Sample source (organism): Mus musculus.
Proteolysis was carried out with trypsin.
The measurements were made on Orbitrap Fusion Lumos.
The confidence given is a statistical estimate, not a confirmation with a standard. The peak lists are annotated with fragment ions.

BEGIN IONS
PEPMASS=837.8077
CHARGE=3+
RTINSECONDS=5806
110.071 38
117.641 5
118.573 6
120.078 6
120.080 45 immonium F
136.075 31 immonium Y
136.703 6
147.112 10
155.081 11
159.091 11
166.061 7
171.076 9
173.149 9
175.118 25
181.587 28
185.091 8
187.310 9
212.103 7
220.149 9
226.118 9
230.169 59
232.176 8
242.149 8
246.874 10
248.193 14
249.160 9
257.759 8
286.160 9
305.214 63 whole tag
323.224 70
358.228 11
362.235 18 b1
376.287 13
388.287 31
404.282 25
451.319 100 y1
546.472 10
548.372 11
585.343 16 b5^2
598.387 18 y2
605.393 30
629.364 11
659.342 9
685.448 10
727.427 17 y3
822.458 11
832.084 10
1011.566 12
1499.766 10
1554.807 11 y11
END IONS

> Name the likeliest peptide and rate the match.
(tmtpro)-GYK(tmtpro)PDSIMGNLEFK(tmtpro) - 99%

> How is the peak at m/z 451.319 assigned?
The peak at m/z 451.319 is assigned to y1, which represents the last residue (K), charge 1+.